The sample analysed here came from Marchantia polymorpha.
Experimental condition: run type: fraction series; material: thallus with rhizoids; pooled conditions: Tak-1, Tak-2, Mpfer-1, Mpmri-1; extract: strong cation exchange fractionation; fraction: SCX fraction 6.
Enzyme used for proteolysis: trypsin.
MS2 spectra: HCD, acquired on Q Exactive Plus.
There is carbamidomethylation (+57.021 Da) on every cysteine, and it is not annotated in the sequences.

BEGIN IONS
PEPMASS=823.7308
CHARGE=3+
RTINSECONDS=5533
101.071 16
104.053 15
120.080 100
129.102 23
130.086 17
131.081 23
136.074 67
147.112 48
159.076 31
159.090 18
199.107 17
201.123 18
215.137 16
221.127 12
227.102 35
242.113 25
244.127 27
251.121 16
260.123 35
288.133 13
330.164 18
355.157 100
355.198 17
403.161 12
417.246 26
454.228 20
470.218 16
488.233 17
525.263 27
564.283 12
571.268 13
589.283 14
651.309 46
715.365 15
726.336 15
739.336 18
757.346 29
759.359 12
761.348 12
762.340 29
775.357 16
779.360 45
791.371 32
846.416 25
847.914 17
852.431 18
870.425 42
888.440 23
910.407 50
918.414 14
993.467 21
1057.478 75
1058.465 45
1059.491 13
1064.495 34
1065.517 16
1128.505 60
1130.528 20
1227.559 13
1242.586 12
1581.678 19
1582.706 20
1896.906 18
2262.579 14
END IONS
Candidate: SATLDTWLPEQVAFMQSM[Oxidation]GNVK
Conf.: 99%
PTMs: oxidation on M18 | Precursor error: -0.4 ppm | Matched intensity: 73% | Bond coverage: 15 of 21 | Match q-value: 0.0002 | Taxon: Marchantia polymorpha | Residues whose order the peaks leave open: S1-A2, L4-D5, P9-Q11, G19-V21
What each peak is: [(355.157, "int(PEQ)"), (120.080, "immonium F"), (1057.478, "y9"), (1128.505, "y10"), (910.407, "y8"), (147.112, "y1"), (651.309, "y6"), (779.360, "y7"), (870.425, "b8-18"), (260.123, "b3"), (227.102, "int(PE)"), (791.371, "y14^2"), (159.076, "b2"), (762.340, "y7-17"), (757.346, "b7-18"), (525.263, "int(PEQVA)"), (417.246, "y4"), (242.113, "b3-18"), (846.416, "y8-64"), (131.081, "a2"), (888.440, "b8"), (129.102, "y1-18"), (454.228, "int(PEQV)"), (159.090, "immonium W"), (330.164, "int(TLD)"), (355.198, "b4-18"), (130.086, "y1-17"), (488.233, "b5"), (847.914, "y15^2"), (199.107, "int(PE-28)"), (101.071, "immonium Q"), (775.357, "b7"), (215.137, "int(TL)"), (470.218, "b5-18"), (104.053, "immonium M"), (589.283, "b6"), (571.268, "b6-18"), (288.133, "int(TW)"), (1242.586, "b11"), (761.348, "y7-18"), (564.283, "y5"), (403.161, "int(DTW)")]